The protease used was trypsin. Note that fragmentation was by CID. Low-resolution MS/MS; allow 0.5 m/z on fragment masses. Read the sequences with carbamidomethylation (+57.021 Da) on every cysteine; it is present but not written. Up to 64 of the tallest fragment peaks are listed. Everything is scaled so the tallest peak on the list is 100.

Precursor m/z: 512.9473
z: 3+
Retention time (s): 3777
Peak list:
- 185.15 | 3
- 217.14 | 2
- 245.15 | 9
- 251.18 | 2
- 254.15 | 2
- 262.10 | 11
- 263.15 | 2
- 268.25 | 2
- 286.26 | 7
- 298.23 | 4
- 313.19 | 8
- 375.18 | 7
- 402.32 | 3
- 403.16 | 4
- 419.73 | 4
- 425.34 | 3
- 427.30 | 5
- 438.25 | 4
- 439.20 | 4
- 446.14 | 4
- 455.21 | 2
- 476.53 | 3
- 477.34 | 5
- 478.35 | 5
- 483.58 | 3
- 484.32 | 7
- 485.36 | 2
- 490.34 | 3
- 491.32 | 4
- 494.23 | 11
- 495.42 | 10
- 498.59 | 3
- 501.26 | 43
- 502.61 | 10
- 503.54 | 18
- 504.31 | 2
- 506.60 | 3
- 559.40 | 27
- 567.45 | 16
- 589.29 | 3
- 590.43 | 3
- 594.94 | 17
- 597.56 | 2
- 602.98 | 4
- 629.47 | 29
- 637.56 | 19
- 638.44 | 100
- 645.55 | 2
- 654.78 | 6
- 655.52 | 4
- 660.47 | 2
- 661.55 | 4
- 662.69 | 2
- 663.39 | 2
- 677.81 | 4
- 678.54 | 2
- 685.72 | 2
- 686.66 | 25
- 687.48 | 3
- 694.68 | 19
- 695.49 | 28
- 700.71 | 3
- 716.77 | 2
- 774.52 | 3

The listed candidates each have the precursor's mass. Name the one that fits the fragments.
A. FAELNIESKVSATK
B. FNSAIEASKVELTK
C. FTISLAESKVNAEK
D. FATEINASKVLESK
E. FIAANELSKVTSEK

B, namely FNSAIEASKVELTK. b and y ions matched in the spectrum: 4 for A, 13 for B, 1 for C, 2 for D and 6 for E.

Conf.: 0.99
Ions assigned:
* 245.15 = b2-NH3
* 262.10 = b2
* 490.34 = y4
* 494.23 = y9-NH3++ or y9-H2O++
* 502.61 = y9++
* 559.40 = y10++
* 594.94 = y11++
* 629.47 = y12-H2O++
* 638.44 = y12++
* 695.49 = y13++